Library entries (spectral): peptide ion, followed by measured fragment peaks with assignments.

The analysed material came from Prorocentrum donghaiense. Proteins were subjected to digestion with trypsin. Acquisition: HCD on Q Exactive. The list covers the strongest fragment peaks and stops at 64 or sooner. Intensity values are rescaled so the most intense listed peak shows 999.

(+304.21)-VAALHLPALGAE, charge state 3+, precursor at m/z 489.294
'101.071' '64' [internal GA-CO]
'102.055' '231' [E immonium]
'110.071' '999' [H immonium]
'129.065' '61' [internal GA]
'130.050' '321' [y(1)-H2O]
'136.076' '19'
'139.086' '34'
'141.092' '40'
'141.102' '146' [internal PA-CO]
'143.100' '84'
'145.099' '53'
'145.109' '36'
'147.109' '64'
'148.060' '687' [y(1)]
'153.109' '111'
'157.133' '18'
'158.108' '39'
'159.092' '31'
'160.088' '17'
'161.110' '19'
'163.097' '125'
'163.111' '47'
'166.102' '89'
'169.097' '178' [internal PA]
'171.113' '19' [internal LG]
'174.130' '33'
'175.119' '70'
'201.087' '18' [y(2)-H2O]
'201.183' '133'
'203.183' '45'
'205.190' '16'
'219.097' '96' [y(2)]
'219.193' '124'
'221.193' '39'
'223.154' '21' [internal LH-CO]
'226.117' '38'
'251.149' '38' [internal LH]
'259.092' '22'
'282.181' '68' [internal LPA]
'305.209' '92' [whole tag]
'339.201' '42' [internal PALG]
'376.246' '33'
'384.753' '64'
'398.249' '21'
'398.750' '507' [b(5)^2]
'404.276' '216' [b(1)]
'418.292' '107'
'451.314' '197'
'455.292' '189' [b(6)^2]
'475.314' '148' [b(2)]
'503.817' '58' [b(7)^2]
'522.351' '40'
'539.341' '99' [b(8)^2]
'546.351' '341' [b(3)]
'564.399' '17'
'618.372' '147'
'623.397' '21'
'631.438' '40' [a(4)]
'658.434' '34'
'659.435' '632' [b(4)]
'731.453' '54'
'768.496' '59' [a(5)]
'796.494' '139' [b(5)]
'909.576' '55' [b(6)]
Certainty: almost certain

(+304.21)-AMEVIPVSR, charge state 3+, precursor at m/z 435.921
'102.055' '149' [E immonium]
'104.053' '148' [M immonium]
'110.072' '45'
'112.087' '59' [R-NH3 immonium]
'130.062' '33'
'136.076' '90'
'139.087' '44'
'141.093' '68'
'141.102' '58'
'143.100' '86'
'145.100' '77'
'145.110' '61'
'147.109' '124'
'153.109' '205'
'158.093' '96' [y(1)-NH3]
'159.092' '45'
'163.098' '95'
'163.111' '41'
'166.102' '66'
'169.134' '278' [internal PV-CO]
'174.131' '55'
'175.119' '321' [y(1)]
'187.108' '33' [internal VS]
'188.149' '35'
'197.129' '134' [internal PV]
'201.183' '172'
'202.119' '45'
'203.184' '61'
'205.191' '38'
'219.194' '115'
'221.194' '49'
'229.640' '132' [y(4)^2]
'245.125' '130' [y(2)-NH3]
'261.089' '49' [internal ME]
'262.151' '136' [y(2)]
'284.160' '39' [internal PVS]
'304.227' '59'
'305.209' '130'
'348.252' '39' [a(1)]
'361.220' '144' [y(3)]
'362.229' '69'
'369.259' '99'
'375.243' '41'
'376.246' '553' [b(1)]
'404.281' '130'
'418.295' '37'
'418.792' '41'
'440.264' '59' [y(4)-H2O]
'441.245' '103' [y(4)-NH3]
'451.316' '130'
'458.272' '999' [y(4)]
'468.271' '71'
'479.293' '62' [a(2)]
'483.314' '105'
'507.287' '277' [b(2)]
'517.364' '57'
'564.400' '38'
'571.356' '118' [y(5)]
'608.335' '120' [a(3)]
'614.326' '54'
'636.329' '705' [b(3)]
'670.427' '53' [y(6)]
'707.404' '48' [a(4)]
'735.397' '172' [b(4)]
Certainty: almost certain

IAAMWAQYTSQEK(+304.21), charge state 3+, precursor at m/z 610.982
'101.071' '276' [Q immonium]
'102.055' '83' [E immonium]
'104.053' '151' [M immonium]
'105.066' '78'
'110.071' '397'
'112.087' '87'
'129.102' '81'
'130.065' '177'
'136.075' '959' [Y immonium]
'139.086' '81'
'141.093' '148'
'141.102' '164'
'143.100' '317'
'145.100' '181'
'145.109' '210'
'147.108' '333'
'157.133' '331' [a(2)]
'159.091' '568' [W immonium]
'159.103' '121'
'161.110' '70'
'163.098' '121'
'163.111' '87'
'165.117' '65'
'166.101' '168'
'167.055' '79'
'169.134' '69'
'171.112' '69'
'175.119' '62'
'185.128' '519' [b(2)]
'197.128' '63'
'200.102' '81'
'201.183' '838'
'203.184' '296'
'205.189' '67'
'213.086' '215'
'216.098' '81'
'219.193' '625'
'221.194' '189'
'223.200' '135'
'239.094' '219'
'256.164' '410' [b(3)]
'259.092' '140'
'285.009' '86'
'299.061' '190'
'305.209' '364' [whole tag]
'318.125' '142'
'323.217' '60'
'345.705' '63' [y(3)-H2O^2]
'355.068' '543'
'386.181' '72' [internal WAQ]
'389.163' '73' [internal AMW]
'404.277' '550'
'440.276' '145'
'451.314' '999' [y(1)]
'460.198' '139' [internal AAMW]
'508.337' '155'
'562.343' '166' [y(2)-H2O]
'564.800' '76'
'580.357' '379' [y(2)]
'691.389' '155' [y(3)-NH3]
'708.411' '64' [y(3)]
'795.443' '225' [y(4)]
'896.491' '135' [y(5)]
'920.960' '127'
Certainty: almost certain